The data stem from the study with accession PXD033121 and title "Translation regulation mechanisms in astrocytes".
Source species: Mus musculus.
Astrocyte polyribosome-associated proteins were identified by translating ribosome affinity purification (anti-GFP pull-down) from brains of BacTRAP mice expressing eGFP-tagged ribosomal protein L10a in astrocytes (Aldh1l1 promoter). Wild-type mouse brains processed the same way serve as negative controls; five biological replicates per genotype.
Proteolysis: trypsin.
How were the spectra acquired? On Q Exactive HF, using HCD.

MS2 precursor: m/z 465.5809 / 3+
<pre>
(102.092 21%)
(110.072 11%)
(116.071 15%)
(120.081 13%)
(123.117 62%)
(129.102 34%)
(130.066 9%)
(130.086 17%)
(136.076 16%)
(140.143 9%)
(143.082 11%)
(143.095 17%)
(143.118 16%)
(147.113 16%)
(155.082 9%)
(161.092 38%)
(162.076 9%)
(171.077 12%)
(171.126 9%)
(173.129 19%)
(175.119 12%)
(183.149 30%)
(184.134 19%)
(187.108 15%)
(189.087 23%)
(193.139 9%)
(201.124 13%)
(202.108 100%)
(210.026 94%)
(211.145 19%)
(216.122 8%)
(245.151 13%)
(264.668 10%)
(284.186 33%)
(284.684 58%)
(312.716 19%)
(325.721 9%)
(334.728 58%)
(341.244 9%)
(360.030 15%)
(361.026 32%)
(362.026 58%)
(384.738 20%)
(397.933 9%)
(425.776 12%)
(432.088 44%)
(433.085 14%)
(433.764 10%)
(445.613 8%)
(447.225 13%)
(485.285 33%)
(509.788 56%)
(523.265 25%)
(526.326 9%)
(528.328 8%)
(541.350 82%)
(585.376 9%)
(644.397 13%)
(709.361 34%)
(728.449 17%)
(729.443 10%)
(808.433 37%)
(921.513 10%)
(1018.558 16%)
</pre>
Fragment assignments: 175.119 y1 +R | 523.265 y4 +SFN | 709.361 y5 +K[Carboxymethyl] | 808.433 y6 +V | 921.513 y7 +I | 1018.558 y8 +P | 509.788 y8++ | 189.087 b2 +TS | 171.077 b2-H2O | 161.092 a2 | 120.081 F immonium
Sequence: TSTSPIVK[Carboxymethyl]SFNR
Probability correct: 0.75
Other possibilities: anything else - 0.25
Neutral mass: 1393.721 Da